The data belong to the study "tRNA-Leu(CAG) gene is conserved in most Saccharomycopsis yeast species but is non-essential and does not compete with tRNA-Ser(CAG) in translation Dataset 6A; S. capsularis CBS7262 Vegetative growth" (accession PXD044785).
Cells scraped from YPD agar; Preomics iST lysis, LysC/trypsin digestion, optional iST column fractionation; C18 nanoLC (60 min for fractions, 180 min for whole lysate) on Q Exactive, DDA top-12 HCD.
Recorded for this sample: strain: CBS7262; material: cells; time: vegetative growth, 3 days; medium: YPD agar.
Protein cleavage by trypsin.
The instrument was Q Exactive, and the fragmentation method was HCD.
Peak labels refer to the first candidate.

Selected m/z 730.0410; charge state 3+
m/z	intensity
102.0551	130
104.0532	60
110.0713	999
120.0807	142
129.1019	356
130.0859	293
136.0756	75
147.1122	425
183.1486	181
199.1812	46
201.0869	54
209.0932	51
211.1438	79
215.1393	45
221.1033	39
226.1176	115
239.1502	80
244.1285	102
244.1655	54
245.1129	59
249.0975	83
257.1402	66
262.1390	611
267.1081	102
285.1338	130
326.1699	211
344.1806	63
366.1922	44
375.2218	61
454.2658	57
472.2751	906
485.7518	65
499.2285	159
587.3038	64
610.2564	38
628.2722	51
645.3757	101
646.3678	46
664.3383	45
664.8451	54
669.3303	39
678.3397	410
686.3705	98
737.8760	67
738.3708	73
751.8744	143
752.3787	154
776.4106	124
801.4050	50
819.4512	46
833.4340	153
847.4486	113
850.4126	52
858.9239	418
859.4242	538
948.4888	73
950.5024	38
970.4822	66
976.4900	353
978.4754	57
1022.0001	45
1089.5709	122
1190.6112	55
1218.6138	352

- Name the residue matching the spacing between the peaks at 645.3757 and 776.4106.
  They sit 131.0349 apart, and that matches methionine (M) (residue mass 131.0405).

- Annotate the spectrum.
  147.1122: y1 +K
262.1390: y2 +D
375.2218: y3 +L
472.2751: y4 +P
587.3038: y5 +D
686.3705: y6 +V
833.4340: y7 +F
485.7518: y8(2+) +H
645.3757: b5
776.4106: b6 +M
847.4486: b7 +A
976.4900: b8 +E
1089.5709: b9 +I
1218.6138: b10 +E
678.3397: b11(2+) +H
751.8744: b12(2+) +F
801.4050: b13(2+) +V
858.9239: b14(2+) +D
129.1019: y1-H2O
130.0859: y1-NH3
244.1285: y2-H2O
245.1129: y2-NH3
454.2658: y4-H2O
239.1502: b2-NH3
120.0807: b2-NH3(2+)
669.3303: b11-H2O(2+)
850.4126: b14-NH3(2+)
819.4512: a7
948.4888: a8
183.1486: internal PL-CO
201.0869: internal AE
211.1438: internal PL
249.0975: internal EH-H2O
257.1402: internal HF-CO
267.1081: internal EH
285.1338: internal HF
326.1699: internal DPL
499.2285: internal HFVD
102.0551: immonium E
104.0532: immonium M
110.0713: immonium H
752.3787: b12(2+) M+1
859.4242: b14(2+) M+1

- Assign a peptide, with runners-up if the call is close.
  #1 VREFLMAEIEHFVDPLDK: very high